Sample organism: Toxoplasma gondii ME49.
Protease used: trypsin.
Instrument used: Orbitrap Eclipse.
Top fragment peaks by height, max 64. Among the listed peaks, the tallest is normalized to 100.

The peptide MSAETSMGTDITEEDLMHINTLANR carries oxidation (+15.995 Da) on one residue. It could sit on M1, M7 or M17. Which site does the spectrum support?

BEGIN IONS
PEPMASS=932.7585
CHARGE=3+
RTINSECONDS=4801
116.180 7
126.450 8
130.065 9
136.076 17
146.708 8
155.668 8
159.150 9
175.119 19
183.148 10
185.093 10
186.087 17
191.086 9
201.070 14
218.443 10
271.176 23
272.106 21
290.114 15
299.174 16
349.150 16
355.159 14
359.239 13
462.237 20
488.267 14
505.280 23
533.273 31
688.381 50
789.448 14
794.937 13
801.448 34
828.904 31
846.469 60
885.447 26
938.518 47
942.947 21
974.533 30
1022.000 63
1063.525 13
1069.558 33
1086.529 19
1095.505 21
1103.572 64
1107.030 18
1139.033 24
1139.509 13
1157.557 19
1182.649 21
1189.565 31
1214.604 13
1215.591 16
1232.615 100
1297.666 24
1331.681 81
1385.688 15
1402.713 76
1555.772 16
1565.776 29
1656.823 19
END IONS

With the modification at M7, the peptide reads MSAETSM(ox)GTDITEEDLMHINTLANR. Localization to M7 is in line with y19++ at 1095.505, y20++ at 1139.033 and y21++ at 1189.565; localization to M1 is not. The observation of y14++ at 828.904, y18++ at 1022.000 and y9 at 1069.558 is consistent with M7 and inconsistent with M17.

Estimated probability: 0.99
Annotation:
mz,ion
175.12,y1
688.38,y6
801.45,y7
938.52,y8
1069.56,y9
1182.65,y10
1297.67,y11
1555.77,y13
1656.82,y14
828.90,y14++
885.45,y15++
942.95,y16++
1022.00,y18++
1095.51,y19++
1139.03,y20++
1189.57,y21++
290.11,b3
1107.03,y20-CH4SO++
1157.56,y21-CH4SO++
201.07,b2-H2O
272.11,b3-H2O
191.09,a2
299.17,LAN internal